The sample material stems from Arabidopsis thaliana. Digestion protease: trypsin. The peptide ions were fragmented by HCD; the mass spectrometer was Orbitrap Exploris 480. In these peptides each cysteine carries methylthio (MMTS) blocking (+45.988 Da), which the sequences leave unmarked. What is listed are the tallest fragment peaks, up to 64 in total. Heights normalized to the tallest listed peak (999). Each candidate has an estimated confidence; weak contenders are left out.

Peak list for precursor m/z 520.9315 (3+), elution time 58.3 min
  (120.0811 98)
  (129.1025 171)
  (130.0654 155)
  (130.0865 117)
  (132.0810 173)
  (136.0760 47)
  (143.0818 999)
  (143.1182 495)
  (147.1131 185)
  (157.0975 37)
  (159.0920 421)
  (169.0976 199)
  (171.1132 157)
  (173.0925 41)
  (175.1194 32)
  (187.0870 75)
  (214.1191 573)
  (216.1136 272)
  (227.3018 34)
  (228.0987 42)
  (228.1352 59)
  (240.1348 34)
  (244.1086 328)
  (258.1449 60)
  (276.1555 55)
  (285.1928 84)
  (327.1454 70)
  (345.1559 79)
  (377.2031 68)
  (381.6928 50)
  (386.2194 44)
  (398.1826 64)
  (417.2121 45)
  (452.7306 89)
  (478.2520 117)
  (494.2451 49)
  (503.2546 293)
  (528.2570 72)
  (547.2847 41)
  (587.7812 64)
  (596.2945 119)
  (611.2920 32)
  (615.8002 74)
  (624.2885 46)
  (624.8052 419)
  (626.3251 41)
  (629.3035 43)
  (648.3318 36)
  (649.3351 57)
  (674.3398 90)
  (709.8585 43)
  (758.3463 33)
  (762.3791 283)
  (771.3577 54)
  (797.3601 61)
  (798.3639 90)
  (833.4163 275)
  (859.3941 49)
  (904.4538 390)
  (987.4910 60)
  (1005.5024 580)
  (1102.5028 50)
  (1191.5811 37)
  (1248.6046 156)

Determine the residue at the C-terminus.
Lysine [K].

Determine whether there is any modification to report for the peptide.
Modifications to report: none.

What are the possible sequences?
* AAAVGWTAAHFTTEK (high)

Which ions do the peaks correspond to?
b(2)+ at 143.0818, y(9)+ at 1005.5024, b(3)+ at 214.1191, int(AV-CO) at 143.1182, immonium W at 159.0920, y(11)++ at 624.8052, y(8)+ at 904.4538, int(GW) at 244.1086, y(9)++ at 503.2546, y(6)+ at 762.3791, y(7)+ at 833.4163, int(GW-CO) at 216.1136, y(1)+ at 147.1131, y(1)-H2O+ at 129.1025, int(AV) at 171.1132, y(11)+ at 1248.6046, y(10)++ at 596.2945, y(4)+ at 478.2520, y(1)-NH3+ at 130.0865, immonium F at 120.0811, y(12)++ at 674.3398, y(8)++ at 452.7306, int(GWT) at 345.1559, y(11)-H2O++ at 615.8002, int(GWT-H2O) at 327.1454, y(3)+ at 377.2031, y(10)-NH3++ at 587.7812, y(9)-H2O+ at 987.4910, y(2)-H2O+ at 258.1449, int(AVG) at 228.1352, y(2)+ at 276.1555, y(6)++ at 381.6928, y(9)-H2O++ at 494.2451, y(7)++ at 417.2121, y(13)++ at 709.8585, int(TA) at 173.0925, int(VG) at 157.0975, y(10)+ at 1191.5811

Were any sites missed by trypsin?
No missed cleavages.